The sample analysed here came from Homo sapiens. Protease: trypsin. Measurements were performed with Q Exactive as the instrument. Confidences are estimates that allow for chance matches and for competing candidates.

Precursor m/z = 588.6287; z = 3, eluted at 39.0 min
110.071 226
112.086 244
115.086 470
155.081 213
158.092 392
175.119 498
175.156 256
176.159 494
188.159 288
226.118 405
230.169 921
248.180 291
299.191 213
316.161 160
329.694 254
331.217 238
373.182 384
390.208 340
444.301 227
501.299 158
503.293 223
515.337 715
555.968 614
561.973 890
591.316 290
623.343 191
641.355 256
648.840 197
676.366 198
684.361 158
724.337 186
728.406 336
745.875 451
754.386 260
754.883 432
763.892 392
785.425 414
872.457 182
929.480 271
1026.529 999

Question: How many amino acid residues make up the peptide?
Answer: Number of residues: 16.

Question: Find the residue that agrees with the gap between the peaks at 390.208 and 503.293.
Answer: The gap is 113.085, which matches leucine or isoleucine (L/I), residue mass 113.084.

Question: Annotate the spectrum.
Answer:
ion	m/z
y1	175.12
y4	390.21
y5	503.29
y7	728.41
y8	785.43
y9	872.46
y10	929.48
y11	1026.53
y14(2+)	648.84
y15(2+)	684.36
y1-NH3	158.09
y3-NH3	316.16
y4-NH3	373.18
p-H3PO4(3+)	555.97
Imm-R-NH3	112.09
intact tag	230.17

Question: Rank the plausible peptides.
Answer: {"(tmt)-S(ph)AGGRPGSGPQLGTGR": "99%"}

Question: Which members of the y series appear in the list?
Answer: y1, y4, y5, y7, y8, y9, y10, y11, y14 and y15.

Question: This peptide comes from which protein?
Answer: PDZ domain-containing protein GIPC1 (GIPC1, O14908), residues 225 to 240.

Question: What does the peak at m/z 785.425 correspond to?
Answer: Ion: y8. m/z: 785.425. Corresponds to the last 8 residues (GPQLGTGR), charge 1+.